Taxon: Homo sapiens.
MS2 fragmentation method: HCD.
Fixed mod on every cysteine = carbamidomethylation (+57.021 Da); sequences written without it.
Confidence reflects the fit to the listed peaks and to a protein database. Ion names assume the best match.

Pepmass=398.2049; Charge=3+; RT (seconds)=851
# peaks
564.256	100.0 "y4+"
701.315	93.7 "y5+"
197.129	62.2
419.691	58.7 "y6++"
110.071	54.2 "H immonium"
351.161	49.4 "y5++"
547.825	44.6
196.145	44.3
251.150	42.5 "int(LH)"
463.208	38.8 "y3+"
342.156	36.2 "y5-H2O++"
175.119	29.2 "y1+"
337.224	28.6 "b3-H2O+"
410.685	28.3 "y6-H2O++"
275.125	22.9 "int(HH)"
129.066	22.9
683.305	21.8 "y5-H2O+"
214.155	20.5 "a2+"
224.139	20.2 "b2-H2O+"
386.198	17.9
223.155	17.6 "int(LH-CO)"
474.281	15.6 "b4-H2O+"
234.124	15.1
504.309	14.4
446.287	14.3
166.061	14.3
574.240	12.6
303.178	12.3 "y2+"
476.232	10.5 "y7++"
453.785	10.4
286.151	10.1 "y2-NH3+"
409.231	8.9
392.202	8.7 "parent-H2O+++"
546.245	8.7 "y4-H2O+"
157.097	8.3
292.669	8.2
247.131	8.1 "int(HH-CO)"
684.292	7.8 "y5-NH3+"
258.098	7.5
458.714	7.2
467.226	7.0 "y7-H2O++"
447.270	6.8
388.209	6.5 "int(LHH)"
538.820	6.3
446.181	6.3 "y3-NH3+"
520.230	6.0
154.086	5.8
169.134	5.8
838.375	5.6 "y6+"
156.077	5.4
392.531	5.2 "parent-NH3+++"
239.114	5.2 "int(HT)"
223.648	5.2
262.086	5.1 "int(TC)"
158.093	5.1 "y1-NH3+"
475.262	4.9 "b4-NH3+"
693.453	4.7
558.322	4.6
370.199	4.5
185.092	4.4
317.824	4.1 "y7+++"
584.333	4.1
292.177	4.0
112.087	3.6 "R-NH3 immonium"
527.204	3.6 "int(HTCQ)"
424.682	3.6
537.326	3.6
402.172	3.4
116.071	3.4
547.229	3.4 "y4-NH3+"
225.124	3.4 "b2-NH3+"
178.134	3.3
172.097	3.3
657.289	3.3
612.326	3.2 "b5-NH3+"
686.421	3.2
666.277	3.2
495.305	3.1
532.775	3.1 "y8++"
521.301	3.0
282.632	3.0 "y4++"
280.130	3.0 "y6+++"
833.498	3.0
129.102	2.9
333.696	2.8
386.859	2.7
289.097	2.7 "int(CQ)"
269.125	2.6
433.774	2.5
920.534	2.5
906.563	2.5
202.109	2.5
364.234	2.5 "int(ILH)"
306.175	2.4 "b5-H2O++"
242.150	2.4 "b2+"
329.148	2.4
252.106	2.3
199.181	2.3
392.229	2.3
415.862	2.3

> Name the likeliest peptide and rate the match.
QILHHTCQR (prob. 99%)